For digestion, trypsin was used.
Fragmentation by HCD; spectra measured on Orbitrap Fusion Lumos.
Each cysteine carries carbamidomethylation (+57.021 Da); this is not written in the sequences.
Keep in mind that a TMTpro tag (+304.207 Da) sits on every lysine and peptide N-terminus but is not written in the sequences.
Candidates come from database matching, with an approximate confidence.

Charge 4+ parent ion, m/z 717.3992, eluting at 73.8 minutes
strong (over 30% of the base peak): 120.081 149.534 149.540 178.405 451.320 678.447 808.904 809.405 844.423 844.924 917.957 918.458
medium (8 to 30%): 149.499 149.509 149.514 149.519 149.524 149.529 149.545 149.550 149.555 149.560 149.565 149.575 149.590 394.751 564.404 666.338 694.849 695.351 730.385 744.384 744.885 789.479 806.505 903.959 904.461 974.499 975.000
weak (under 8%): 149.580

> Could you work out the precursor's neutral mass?
First m/z − 1.00728, then × 4: 2865.568 Da.

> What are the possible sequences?
1. CLLNTSNHSGVEAFIIQNIK - 99%

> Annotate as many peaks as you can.
- y1, 451.320
- y2, 564.404
- y3, 678.447
- y4, 806.505
- b9++, 666.338
- b10++, 694.849
- b11++, 744.384
- b12++, 808.904
- b13++, 844.423
- b14++, 917.957
- b15++, 974.499
- y4-NH3, 789.479
- imm(F), 120.081
- b10++ iso1, 695.351
- b11++ iso1, 744.885
- b12++ iso1, 809.405
- b13++ iso1, 844.924

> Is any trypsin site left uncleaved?
No, none.

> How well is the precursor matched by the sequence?
The mass error is +0.3 ppm, as the calculated m/z is 717.3990.